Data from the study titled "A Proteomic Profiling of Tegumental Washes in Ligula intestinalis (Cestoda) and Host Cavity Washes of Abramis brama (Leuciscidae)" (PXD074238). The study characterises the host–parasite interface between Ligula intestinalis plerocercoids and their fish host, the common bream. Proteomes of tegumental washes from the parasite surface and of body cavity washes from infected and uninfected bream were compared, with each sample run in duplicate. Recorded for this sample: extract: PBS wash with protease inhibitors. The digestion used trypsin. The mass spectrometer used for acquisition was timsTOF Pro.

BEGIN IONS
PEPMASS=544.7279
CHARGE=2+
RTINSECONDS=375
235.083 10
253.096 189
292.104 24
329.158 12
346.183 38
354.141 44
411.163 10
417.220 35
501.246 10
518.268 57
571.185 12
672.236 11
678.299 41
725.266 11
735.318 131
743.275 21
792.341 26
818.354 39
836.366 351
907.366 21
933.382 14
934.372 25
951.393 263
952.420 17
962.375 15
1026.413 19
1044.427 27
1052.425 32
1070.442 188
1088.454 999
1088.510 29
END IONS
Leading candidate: HDTGC[Carbamidomethyl]TAGGGR
Chance of being right: 99%
Mods: carbamidomethylation on C5
Chemical formula: C40H65N17O17S
Cleavages seen: 7 of 10
Precursor neutral mass: 1087.441 Da
Residues the ladder does not order: G8-R11
Fragment matches: {"b2-H2O+": 235.083, "b2+": 253.096, "y4-NH3+": 329.158, "y4+": 346.183, "b3+": 354.141, "b4+": 411.163, "y5+": 417.220, "y6-NH3+": 501.246, "y6+": 518.268, "b5+": 571.185, "b6+": 672.236, "y7+": 678.299, "b7-H2O+": 725.266, "y8+": 735.318, "b7+": 743.275, "y9-H2O+": 818.354, "y9+": 836.366, "y10-H2O+": 933.382, "y10-NH3+": 934.372, "y10+": 951.393, "prec+": 1088.454}